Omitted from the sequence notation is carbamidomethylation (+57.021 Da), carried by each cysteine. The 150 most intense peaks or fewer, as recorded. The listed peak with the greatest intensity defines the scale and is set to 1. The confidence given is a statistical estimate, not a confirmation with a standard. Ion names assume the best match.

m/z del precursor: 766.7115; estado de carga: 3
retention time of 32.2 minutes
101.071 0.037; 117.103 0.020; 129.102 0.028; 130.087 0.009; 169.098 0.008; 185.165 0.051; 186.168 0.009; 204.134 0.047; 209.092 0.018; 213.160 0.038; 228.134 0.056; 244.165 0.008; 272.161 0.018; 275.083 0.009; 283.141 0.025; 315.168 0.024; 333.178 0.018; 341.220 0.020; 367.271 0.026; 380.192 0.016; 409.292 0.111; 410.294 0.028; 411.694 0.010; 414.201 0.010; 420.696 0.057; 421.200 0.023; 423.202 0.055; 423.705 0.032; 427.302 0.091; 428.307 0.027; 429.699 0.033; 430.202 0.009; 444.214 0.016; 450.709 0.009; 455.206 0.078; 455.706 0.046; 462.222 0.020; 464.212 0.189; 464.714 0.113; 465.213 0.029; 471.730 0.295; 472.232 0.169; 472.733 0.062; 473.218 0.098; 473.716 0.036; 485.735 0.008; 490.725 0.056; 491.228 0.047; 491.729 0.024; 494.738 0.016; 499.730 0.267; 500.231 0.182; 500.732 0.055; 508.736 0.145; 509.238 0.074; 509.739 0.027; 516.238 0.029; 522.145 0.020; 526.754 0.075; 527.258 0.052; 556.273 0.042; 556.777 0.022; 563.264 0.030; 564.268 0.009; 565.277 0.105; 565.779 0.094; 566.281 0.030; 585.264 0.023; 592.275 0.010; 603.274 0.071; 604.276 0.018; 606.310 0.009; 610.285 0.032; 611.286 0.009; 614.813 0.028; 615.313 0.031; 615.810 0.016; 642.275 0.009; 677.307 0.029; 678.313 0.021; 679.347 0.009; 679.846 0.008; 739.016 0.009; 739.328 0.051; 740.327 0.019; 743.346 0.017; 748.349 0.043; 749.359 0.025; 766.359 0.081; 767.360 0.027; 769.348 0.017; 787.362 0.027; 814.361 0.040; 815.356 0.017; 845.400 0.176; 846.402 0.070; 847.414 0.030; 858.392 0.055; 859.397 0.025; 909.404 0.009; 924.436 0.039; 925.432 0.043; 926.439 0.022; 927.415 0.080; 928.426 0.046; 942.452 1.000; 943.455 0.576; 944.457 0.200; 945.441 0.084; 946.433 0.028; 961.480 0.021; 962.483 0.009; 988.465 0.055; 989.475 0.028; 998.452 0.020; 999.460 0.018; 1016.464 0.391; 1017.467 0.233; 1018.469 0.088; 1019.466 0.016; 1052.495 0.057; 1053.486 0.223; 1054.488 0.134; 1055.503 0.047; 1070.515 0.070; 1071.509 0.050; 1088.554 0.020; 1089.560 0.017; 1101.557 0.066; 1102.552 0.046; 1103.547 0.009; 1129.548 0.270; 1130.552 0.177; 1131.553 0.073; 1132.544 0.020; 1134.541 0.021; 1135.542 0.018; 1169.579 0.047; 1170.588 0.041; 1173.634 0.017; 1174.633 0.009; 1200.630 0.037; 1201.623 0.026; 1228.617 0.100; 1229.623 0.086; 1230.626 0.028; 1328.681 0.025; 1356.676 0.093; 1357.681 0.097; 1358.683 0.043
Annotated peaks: 204.134 [y2]; 333.178 [y3]; 462.222 [y4]; 563.264 [y5]; 677.307 [y6]; 748.349 [y7]; 845.400 [y8]; 423.202 [y8²⁺]; 942.452 [y9]; 471.730 [y9²⁺]; 1070.515 [y10]; 1169.579 [y11]; 516.238 [b4]; 603.274 [b5]; 787.362 [b7]; 858.392 [b8]; 429.699 [b8²⁺]; 473.218 [b9²⁺]; 1016.464 [b10]; 508.736 [b10²⁺]; 1129.548 [b11]; 565.277 [b11²⁺]; 1228.617 [b12]; 614.813 [b12²⁺]; 1356.676 [b13]; 129.102 [y1-H2O]; 130.087 [y1-NH3]; 315.168 [y3-H2O]; 444.214 [y4-H2O]; 414.201 [y8-H2O²⁺]; 924.436 [y9-H2O]; 925.432 [y9-NH3]; 1052.495 [y10-H2O]; 1053.486 [y10-NH3]; 526.754 [y10-H2O²⁺]; 585.264 [b5-H2O]; 769.348 [b7-H2O]; 420.696 [b8-H2O²⁺]; 927.415 [b9-H2O]; 464.212 [b9-H2O²⁺]; 998.452 [b10-H2O]; 499.730 [b10-H2O²⁺]; 556.273 [b11-H2O²⁺]; 988.465 [a10]; 1101.557 [a11]; 1200.630 [a12]; 1328.681 [a13]; 169.098 [internal-PA]; 185.165 [internal-LV-CO]; 213.160 [internal-LV]; 228.134 [internal-VQ]; 272.161 [internal-SAL]; 283.141 [internal-PAN]; 341.220 [internal-LVQ]; 380.192 [internal-PPAN]; 610.285 [internal-PPANTE]; 642.275 [internal-PANTEE]; 101.071 [Imm-Q]; 186.168 [internal-LV-CO isotope]; 421.200 [b8-H2O²⁺ isotope]; 423.705 [y8²⁺ isotope]; 430.202 [b8²⁺ isotope]; 464.714 [b9-H2O²⁺ isotope]; 465.213 [b9-H2O²⁺ 2nd isotope]; 472.232 [y9²⁺ isotope]; 472.733 [y9²⁺ 2nd isotope]; 473.716 [b9²⁺ isotope]; 500.231 [b10-H2O²⁺ isotope]; 500.732 [b10-H2O²⁺ 2nd isotope]; 509.238 [b10²⁺ isotope]; 509.739 [b10²⁺ 2nd isotope]; 527.258 [y10-H2O²⁺ isotope]; 556.777 [b11-H2O²⁺ isotope]; 564.268 [y5 isotope]; 565.779 [b11²⁺ isotope]; 566.281 [b11²⁺ 2nd isotope]; 604.276 [b5 isotope]; 611.286 [internal-PPANTE isotope]; 615.313 [b12²⁺ isotope]; 615.810 [b12²⁺ 2nd isotope]; 678.313 [y6 isotope]; 749.359 [y7 isotope]; 846.402 [y8 isotope]; 859.397 [b8 isotope]; 926.439 [y9-NH3 isotope]; 928.426 [b9-H2O isotope]; 943.455 [y9 isotope]; 944.457 [y9 2nd isotope]; 989.475 [a10 isotope]; 999.460 [b10-H2O isotope]; 1017.467 [b10 isotope]; 1018.469 [b10 2nd isotope]; 1019.466 [b10 3rd isotope]; 1054.488 [y10-NH3 isotope]; 1071.509 [y10 isotope]; 1102.552 [a11 isotope]; 1103.547 [a11 2nd isotope]; 1130.552 [b11 isotope]; 1131.553 [b11 2nd isotope]; 1170.588 [y11 isotope]; 1201.623 [a12 isotope]; 1229.623 [b12 isotope]; 1230.626 [b12 2nd isotope]; 1357.681 [b13 isotope]; 1358.683 [b13 2nd isotope]
Leading candidate: ERTESPSASALVQPPANTEEGK - 99%
Molecular formula: C95H156N28O38
Theoretical neutral mass: 2297.1135 Da
Explained intensity: 86%
Bond coverage: 16 of 21
Source protein: Cordon-bleu protein-like 1 (COBLL1, Q53SF7)
Residues: 1002-1023
Protein's organism: Homo sapiens

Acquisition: Sample from Homo sapiens. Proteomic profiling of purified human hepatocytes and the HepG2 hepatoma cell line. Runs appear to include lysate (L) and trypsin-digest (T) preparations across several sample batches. Recorded for this sample: method: Q Exactive, LC-MS/MS. The sample was digested using trypsin. The peptide ions were fragmented by HCD.